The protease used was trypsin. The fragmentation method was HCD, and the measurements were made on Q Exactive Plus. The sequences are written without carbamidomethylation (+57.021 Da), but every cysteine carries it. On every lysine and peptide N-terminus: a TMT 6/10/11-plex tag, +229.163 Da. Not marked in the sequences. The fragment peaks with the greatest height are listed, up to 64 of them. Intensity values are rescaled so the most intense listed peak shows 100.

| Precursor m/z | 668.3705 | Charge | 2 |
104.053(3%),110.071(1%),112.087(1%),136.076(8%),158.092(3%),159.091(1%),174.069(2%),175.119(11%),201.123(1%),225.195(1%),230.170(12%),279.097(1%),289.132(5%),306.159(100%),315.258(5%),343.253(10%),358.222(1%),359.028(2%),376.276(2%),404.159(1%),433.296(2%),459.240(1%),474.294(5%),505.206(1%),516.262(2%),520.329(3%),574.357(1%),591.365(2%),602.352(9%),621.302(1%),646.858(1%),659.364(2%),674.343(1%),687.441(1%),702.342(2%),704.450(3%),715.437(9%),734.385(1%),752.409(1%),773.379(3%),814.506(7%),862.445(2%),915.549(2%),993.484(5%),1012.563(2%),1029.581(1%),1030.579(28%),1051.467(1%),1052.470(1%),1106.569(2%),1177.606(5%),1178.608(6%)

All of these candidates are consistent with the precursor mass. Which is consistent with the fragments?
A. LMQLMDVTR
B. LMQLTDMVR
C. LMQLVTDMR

Candidate C, LMQLVTDMR.

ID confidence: 0.99
Fragment assignments: {"175.119": "y1", "306.159": "y2", "621.302": "y5", "734.385": "y6", "862.445": "y7", "993.484": "y8", "343.253": "b1", "474.294": "b2", "602.352": "b3", "715.437": "b4", "814.506": "b5", "915.549": "b6", "1030.579": "b7", "158.092": "y1-NH3", "289.132": "y2-NH3", "404.159": "y3-NH3", "505.206": "y4-NH3", "1012.563": "b7-H2O", "315.258": "a1", "574.357": "a3", "687.441": "a4", "659.364": "precursor-H2O++", "201.123": "internal VT", "104.053": "imm. M", "112.087": "imm. R-NH3", "230.170": "intact tag"}